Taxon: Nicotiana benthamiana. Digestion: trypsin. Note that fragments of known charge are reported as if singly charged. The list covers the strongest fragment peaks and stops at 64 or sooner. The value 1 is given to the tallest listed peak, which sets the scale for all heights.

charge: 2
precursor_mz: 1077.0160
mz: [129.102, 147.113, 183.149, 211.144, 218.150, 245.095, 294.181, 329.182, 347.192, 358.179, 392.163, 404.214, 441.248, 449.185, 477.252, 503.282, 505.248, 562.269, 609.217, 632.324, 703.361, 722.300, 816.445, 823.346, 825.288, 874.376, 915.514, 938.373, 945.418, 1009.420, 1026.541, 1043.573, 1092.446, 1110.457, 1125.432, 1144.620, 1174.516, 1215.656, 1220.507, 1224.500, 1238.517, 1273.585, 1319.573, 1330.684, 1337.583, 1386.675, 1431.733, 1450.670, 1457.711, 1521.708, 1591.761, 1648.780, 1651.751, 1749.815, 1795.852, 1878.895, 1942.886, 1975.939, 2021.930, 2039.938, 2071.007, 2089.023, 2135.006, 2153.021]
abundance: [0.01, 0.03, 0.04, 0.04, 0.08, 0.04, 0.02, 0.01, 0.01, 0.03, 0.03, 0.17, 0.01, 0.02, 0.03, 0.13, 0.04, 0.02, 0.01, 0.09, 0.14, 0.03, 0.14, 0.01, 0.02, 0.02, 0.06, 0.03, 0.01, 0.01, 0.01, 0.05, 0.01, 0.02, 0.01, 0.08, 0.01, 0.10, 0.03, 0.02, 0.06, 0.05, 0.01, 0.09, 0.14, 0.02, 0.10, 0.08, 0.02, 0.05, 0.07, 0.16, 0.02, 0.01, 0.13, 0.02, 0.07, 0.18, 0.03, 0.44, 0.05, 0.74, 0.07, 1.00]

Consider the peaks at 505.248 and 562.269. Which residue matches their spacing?
The step is 57.021; glycine (G) has residue mass 57.021 and matches it.

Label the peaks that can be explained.
147.113 y1 +K, 218.150 y2 +A, 347.192 y3 +E, 404.214 y4 +G, 503.282 y5 +V, 632.324 y6 +E, 703.361 y7 +A, 816.445 y8 +L, 915.514 y9 +V, 1043.573 y10 +Q, 1144.620 y11 +T, 1215.656 y12 +A, 1330.684 y13 +D, 1431.733 y14 +T, 1591.761 y15 +C(+57.02), 1648.780 y16 +G, 1795.852 y17 +F, 1942.886 y18 +M(+15.99), 2039.938 y19 +P, 211.144 b2 +LP, 358.179 b3 +M(+15.99), 505.248 b4 +F, 562.269 b5 +G, 722.300 b6 +C(+57.02), 823.346 b7 +T, 938.373 b8 +D, 1009.420 b9 +A, 1110.457 b10 +T, 1238.517 b11 +Q, 1337.583 b12 +V, 1450.670 b13 +L, 1521.708 b14 +A, 1749.815 b16 +EV, 129.102 y1-18, 329.182 y3-18, 1026.541 y10-17, 1878.895 y18-64, 1975.939 y19-64, 2021.930 y19-18, 294.181 b3-64, 441.248 b4-64, 874.376 b8-64, 945.418 b9-64, 1092.446 b10-18, 1174.516 b11-64, 1220.507 b11-18, 1273.585 b12-64, 1319.573 b12-18, 1386.675 b13-64, 1457.711 b14-64, 183.149 a2, 477.252 a4, 2153.021 precursor, 245.095 int PM(+15.99), 392.163 int PM(+15.99)F, 449.185 int PM(+15.99)FG, 609.217 int PM(+15.99)FGC(+57.02)

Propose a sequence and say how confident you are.
LPM(+15.99)FGC(+57.02)TDATQVLAEVGEAK (0.99)

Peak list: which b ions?
b2, b3, b4, b5, b6, b7, b8, b9, b10, b11, b12, b13, b14 and b16.

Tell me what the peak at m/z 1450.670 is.
At m/z 1450.670: b13, corresponding to the first 13 residues (LPMFGCTDATQVL), charge 1+.

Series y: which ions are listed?
y1, y2, y3, y4, y5, y6, y7, y8, y9, y10, y11, y12, y13, y14, y15, y16, y17, y18 and y19.